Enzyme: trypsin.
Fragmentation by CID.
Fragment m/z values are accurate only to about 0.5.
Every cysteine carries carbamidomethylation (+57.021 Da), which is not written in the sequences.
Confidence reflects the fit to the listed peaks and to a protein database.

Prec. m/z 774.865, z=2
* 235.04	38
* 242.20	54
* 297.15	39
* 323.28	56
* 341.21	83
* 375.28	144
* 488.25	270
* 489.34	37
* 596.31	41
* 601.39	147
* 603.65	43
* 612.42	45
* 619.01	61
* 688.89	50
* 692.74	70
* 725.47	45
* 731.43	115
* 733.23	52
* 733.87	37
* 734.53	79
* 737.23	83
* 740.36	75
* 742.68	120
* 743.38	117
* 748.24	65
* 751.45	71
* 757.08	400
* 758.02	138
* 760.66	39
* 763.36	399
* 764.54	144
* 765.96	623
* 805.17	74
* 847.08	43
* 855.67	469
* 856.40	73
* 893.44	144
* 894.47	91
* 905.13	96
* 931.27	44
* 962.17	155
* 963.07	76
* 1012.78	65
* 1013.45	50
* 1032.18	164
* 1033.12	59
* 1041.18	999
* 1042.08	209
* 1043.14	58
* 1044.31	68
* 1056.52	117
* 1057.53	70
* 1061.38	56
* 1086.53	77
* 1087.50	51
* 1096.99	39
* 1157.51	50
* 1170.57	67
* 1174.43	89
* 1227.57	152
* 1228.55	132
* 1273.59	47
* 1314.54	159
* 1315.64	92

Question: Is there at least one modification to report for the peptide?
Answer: Yes. Reportable: oxidation on M1.

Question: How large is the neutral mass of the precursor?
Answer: 1547.715 Da, the result of (m/z minus 1.00728) times 2.

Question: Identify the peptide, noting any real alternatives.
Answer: M(ox)SSGNYEYIIVEK, probability 0.99

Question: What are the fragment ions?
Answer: 235.04 b2, 375.28 y3, 488.25 y4, 489.34 y4 iso1, 601.39 y5, 765.96 precursor-H2O^2, 893.44 y7, 894.47 y7 iso1, 931.27 b8-NH3, 1044.31 b9-NH3, 1056.52 y8, 1057.53 y8 iso1, 1061.38 b9, 1157.51 b10-NH3, 1170.57 y9, 1174.43 b10, 1227.57 y10, 1228.55 y10 iso1, 1273.59 b11, 1314.54 y11, 1315.64 y11 iso1

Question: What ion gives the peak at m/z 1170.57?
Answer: m/z 1170.57 is identified as y9, representing the last 9 residues (NYEYIIVEK), charge 1+.

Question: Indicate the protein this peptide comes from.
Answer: Enoyl-CoA hydratase, mitochondrial (A0A8W8ICD2), residues 34 to 46.

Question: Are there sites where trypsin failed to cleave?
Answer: Zero.